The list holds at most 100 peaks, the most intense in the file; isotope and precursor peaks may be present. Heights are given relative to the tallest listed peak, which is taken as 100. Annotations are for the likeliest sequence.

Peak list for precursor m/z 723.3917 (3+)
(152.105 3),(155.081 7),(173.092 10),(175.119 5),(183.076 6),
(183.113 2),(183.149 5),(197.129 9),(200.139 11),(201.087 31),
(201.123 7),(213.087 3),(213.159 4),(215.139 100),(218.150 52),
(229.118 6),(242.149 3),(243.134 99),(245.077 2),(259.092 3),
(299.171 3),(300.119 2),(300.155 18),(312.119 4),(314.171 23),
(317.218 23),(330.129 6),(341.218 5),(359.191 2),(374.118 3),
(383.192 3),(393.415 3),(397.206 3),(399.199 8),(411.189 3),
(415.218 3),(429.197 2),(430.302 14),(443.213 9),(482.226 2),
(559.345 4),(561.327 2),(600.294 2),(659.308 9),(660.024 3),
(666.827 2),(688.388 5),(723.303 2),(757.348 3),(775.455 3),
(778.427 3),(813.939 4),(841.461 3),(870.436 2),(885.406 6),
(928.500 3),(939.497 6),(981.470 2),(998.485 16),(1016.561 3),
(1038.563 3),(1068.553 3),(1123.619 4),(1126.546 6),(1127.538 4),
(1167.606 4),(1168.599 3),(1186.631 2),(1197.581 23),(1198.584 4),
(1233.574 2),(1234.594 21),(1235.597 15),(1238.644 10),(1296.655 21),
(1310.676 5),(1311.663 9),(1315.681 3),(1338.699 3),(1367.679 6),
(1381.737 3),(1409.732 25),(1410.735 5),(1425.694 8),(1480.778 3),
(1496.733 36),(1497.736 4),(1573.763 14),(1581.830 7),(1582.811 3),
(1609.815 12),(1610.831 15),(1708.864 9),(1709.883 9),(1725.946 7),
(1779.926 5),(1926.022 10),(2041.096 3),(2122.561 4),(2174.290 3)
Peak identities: 218.15 [y_2 +AK]; 317.22 [y_3 +V]; 430.30 [y_4 +I]; 559.35 [y_5 +E]; 688.39 [y_6 +E]; 1186.63 [y_10]; 778.43 [y_13++ +QLQ]; 813.94 [y_14++ +A]; 1725.95 [y_15 +V]; 1926.02 [y_17 +AE]; 243.13 [b_2 +LE]; 314.17 [b_3 +A]; 443.21 [b_4 +E]; 1480.78 [b_13]; 1609.82 [b_14 +E]; 200.14 [y_2-H2O]; 201.12 [y_2-NH3]; 215.14 [a_2]; 415.22 [a_4]; 1581.83 [a_14]; 173.09 [int EA-CO]; 183.08 [int EA-H2O]; 201.09 [int EA]; 213.16 [int IV]; 229.12 [int EV]; 242.15 [int QL]; 245.08 [int DE]; 259.09 [int EE]; 299.17 [int VAQ]; 300.16 [int AEV]; 312.12 [int EAE-H2O]; 330.13 [int EAE]; 374.12 [int DEE]; 429.20 [int EAEV]; 1610.83 [b_14 iso1]
Putative IDs:
1. LEAEVAQLQNRLDEEIVAK (confident, 99%)
Modifications: none | Formula: C93H158N26O33 | Calculated monoisotopic mass: 2167.1485 Da | Precursor mass error: +2.2 ppm | Matched intensity: 56% | Bond coverage: 11 of 18

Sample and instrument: Species sampled: Schistosoma mansoni. Sample details: material: esophageal fragment; time: adult, 45 days after mouse infection. Digestion: trypsin.